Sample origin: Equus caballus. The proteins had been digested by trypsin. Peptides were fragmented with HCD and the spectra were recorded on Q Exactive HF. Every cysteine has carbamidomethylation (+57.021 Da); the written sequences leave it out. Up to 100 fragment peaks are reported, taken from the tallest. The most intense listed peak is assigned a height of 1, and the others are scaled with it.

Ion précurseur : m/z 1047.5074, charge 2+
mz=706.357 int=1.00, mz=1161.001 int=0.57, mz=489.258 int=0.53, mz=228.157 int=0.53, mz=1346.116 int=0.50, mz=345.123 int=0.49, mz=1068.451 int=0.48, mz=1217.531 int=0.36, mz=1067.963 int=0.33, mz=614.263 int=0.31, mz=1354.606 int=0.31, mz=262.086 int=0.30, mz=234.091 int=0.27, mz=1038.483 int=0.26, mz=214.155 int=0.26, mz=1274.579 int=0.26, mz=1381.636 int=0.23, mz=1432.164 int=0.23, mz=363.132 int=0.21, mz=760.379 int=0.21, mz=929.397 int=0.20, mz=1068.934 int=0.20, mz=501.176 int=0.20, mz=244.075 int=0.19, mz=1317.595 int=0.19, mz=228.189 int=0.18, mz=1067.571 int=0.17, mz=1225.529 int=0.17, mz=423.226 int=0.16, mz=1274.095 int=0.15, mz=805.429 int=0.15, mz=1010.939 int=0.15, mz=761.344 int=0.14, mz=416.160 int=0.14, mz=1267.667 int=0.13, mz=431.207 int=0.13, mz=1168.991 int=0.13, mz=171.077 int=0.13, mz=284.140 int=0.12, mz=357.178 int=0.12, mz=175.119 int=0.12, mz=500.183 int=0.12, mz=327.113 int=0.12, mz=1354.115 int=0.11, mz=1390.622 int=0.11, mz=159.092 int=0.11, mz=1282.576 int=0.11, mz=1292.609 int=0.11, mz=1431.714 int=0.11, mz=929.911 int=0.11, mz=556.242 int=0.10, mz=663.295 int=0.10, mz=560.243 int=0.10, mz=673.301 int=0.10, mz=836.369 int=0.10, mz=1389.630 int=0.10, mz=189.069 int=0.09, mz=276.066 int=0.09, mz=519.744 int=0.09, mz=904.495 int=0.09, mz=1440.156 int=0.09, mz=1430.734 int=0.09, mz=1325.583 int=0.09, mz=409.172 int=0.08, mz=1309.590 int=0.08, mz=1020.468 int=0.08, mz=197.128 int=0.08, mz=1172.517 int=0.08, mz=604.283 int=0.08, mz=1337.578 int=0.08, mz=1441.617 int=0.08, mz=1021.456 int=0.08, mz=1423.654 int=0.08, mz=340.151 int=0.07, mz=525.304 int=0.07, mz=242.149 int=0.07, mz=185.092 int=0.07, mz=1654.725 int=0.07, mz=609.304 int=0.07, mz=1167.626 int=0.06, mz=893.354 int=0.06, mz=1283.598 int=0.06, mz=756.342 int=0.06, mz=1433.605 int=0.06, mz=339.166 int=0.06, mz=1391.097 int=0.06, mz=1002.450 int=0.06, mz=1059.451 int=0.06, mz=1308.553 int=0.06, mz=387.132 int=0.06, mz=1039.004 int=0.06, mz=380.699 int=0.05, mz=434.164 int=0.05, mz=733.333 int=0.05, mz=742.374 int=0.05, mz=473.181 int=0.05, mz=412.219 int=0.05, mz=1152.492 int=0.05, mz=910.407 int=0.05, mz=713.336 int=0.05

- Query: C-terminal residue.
  Lysine (K)

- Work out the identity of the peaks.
    423.226 y3 +FEK
  609.304 y4 +W
  706.357 y5 +P
  805.429 y6 +V
  904.495 y7 +V
  1067.571 y8 +Y
  1267.667 y10 +TV
  1430.734 y11 +Y
  242.149 b2 +QI
  357.178 b3 +D
  339.166 b3-H2O
  340.151 b3-NH3
  500.183 b4-NH3
  1172.517 b9-H2O
  214.155 a2
  1039.004 precursor-NH3^2+
  159.092 immonium W

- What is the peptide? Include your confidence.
  #1 QIDCFYTVYVVPWFEK - 99%

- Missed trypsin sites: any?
  Missed sites: 0.

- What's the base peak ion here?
  For m/z 706.357, the assignment is y5: the last 5 residues (PWFEK), charge 1+.